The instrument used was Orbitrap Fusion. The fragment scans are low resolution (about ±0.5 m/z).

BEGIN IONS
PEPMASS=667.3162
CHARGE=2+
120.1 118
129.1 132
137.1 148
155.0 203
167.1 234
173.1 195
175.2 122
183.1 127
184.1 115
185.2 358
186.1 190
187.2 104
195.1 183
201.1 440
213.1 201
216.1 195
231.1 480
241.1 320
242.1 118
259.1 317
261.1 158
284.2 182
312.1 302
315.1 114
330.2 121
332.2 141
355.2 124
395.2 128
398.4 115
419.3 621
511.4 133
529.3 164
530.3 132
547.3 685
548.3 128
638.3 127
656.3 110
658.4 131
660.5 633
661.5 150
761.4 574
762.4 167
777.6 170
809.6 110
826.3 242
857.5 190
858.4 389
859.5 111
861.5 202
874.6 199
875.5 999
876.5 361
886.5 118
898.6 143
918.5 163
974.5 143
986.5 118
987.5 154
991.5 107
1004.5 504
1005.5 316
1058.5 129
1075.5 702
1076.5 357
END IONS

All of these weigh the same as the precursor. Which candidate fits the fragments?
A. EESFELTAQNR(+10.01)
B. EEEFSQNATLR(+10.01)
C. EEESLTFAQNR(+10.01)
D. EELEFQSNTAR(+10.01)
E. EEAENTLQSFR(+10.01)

Best fit: E

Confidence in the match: 0.99
Peak annotations:
y1 185.2
y2 332.2
y3 419.3
y4 547.3
y5 660.5
y6 761.4
y7 875.5
y8 1004.5
y9 1075.5
b2 259.1
b3 330.2
y1-H2O 167.1
y8-H2O 986.5
y8-NH3 987.5
y9-NH3 1058.5
b2-H2O 241.1
b3-H2O 312.1
b6-H2O 656.3
a2 231.1
a9 974.5
y4-H2O or y9-H2O++ 529.3
p-H2O++ 658.4
Imm-F 120.1
y4 13C 548.3
y5 13C 661.5
y6 13C 762.4
y7 13C 876.5
y8 13C 1005.5
y9 13C 1076.5